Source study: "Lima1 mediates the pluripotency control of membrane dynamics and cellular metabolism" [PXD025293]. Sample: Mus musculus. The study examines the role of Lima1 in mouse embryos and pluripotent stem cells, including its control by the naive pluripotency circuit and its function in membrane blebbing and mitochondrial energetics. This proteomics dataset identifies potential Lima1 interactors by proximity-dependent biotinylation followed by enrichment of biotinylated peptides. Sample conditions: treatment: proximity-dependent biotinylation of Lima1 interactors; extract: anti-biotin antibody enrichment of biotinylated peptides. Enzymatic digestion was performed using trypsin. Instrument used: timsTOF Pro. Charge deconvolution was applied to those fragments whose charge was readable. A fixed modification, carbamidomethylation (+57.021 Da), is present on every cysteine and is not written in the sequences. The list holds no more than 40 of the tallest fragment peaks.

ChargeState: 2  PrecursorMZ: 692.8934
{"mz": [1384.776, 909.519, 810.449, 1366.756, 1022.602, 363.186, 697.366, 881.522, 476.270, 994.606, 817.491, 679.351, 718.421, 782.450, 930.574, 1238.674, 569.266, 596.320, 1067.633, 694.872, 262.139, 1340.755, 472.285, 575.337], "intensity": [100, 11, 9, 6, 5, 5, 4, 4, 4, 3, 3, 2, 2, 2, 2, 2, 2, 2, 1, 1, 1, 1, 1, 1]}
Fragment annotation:
262.139 → y2
363.186 → y3
476.270 → y4
575.337 → y5
596.320 → b4
679.351 → b5-H2O
697.366 → b5
782.450 → a6
810.449 → b6
881.522 → a7
909.519 → b7
994.606 → a8
1022.602 → b8
1238.674 → b10
1384.776 → prec
Proposed sequence: RYLYTLVITDK - very high
PTMs: none
Chemical formula: C65H105N15O18
Monoisotopic mass: 1383.7762 Da
Error: -2.9 ppm
Intensity explained: 89%
Cleavage: one end was not made by the enzyme
Order taken from the database: R1-Y4